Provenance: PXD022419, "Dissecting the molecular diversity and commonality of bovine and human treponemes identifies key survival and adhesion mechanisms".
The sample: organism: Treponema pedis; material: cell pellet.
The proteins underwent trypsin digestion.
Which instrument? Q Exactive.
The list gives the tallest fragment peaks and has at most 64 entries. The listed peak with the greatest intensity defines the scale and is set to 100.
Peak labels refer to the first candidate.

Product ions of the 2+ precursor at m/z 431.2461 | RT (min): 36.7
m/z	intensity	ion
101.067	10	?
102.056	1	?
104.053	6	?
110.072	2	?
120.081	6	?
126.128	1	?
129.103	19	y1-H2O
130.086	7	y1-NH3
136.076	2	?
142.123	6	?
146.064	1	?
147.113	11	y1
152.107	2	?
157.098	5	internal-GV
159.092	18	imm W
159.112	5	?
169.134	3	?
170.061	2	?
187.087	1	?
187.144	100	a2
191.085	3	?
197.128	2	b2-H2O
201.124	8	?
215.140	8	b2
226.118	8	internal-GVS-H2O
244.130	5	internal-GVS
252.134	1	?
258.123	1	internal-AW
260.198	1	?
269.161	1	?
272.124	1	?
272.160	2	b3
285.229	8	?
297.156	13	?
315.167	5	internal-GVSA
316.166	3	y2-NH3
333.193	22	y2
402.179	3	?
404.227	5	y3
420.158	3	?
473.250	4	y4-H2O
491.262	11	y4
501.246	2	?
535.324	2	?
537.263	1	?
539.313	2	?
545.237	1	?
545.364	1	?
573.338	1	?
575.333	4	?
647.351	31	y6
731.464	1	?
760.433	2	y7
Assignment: TLGVSAWK
Probability: 0.99
Elemental formula: C40H64N10O11; Share of listed intensity explained: 72%; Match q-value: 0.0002; Source protein: Peptide ABC transporter permease (TPE_2090, S6A8X0); Residues: 203-210; Precursor neutral mass: 860.478 Da